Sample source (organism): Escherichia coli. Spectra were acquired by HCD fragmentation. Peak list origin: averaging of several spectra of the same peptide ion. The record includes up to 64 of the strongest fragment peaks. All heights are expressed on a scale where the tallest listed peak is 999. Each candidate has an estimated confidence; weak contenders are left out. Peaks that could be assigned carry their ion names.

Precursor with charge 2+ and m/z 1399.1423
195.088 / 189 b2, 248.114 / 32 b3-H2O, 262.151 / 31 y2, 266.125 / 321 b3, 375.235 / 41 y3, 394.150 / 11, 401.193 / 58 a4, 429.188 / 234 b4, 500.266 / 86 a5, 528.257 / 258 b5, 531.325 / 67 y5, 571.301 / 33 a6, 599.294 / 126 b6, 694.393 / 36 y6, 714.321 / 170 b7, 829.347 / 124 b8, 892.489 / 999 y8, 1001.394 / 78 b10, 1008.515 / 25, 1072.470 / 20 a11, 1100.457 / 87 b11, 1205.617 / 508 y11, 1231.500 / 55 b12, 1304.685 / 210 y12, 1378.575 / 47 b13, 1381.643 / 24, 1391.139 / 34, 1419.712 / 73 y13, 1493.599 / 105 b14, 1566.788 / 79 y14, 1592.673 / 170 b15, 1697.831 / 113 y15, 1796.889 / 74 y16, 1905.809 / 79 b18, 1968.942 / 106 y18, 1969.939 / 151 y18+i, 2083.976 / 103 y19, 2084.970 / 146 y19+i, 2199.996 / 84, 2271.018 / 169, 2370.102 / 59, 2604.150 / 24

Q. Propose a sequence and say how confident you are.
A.
#1 GHAYVADN[+0.9840]GDVMFDVPTDPTYGVLSR	0.99

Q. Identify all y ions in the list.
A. y2, y3, y5, y6, y8, y11, y12, y13, y14, y15, y16, y18 and y19.

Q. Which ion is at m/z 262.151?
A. That peak, m/z 262.151, is y2: the last 2 residues (SR), charge 1+.